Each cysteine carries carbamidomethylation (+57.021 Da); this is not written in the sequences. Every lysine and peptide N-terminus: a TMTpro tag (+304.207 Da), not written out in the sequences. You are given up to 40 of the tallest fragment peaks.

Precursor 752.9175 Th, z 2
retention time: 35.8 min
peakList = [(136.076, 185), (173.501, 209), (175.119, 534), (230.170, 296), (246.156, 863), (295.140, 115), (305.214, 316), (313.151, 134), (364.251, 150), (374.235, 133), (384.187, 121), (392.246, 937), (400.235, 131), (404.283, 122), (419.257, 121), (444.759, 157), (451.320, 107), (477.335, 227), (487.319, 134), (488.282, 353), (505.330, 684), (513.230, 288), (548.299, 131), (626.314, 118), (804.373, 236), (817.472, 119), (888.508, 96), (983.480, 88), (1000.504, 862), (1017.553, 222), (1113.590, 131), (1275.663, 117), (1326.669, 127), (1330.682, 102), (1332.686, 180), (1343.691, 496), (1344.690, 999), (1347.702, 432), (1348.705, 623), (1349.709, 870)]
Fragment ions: 175.119 y1, 246.156 y2, 295.140 int PSQ-H2O, 305.214 intact tag, 313.151 int PSQ, 364.251 a1, 384.187 int PSQA, 392.246 b1, 477.335 a2, 487.319 b2-H2O, 488.282 y4, 505.330 b2, 513.230 int PSQAE, 626.314 int PSQAEI, 817.472 b5, 888.508 b6, 983.480 y9-NH3, 1000.504 y9, 1017.553 b7, 1113.590 y10
Candidates, best first: {"SIPSQAEIEAR": "99%"}
Mods: only the fixed ones | Elemental formula: C58[13C]7H110N16[15N]2O22 | Calculated monoisotopic mass: 1503.8218 Da | Precursor error: -0.9 ppm | Share of listed intensity explained: 53% | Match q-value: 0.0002 | Protein: Zinc finger FYVE-type containing 19 (Zfyve19, A0A8I6GL48) | Residues: 158-168 | Observed mass: 1503.820 Da | Residues whose order the peaks leave open: P3-Q5, I8-E9

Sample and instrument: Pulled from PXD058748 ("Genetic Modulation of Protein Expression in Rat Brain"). Organism(s): Rattus norvegicus. Experimental condition: material: whole brain. Digestion: trypsin. Recorded with HCD fragmentation (instrument: Orbitrap Fusion).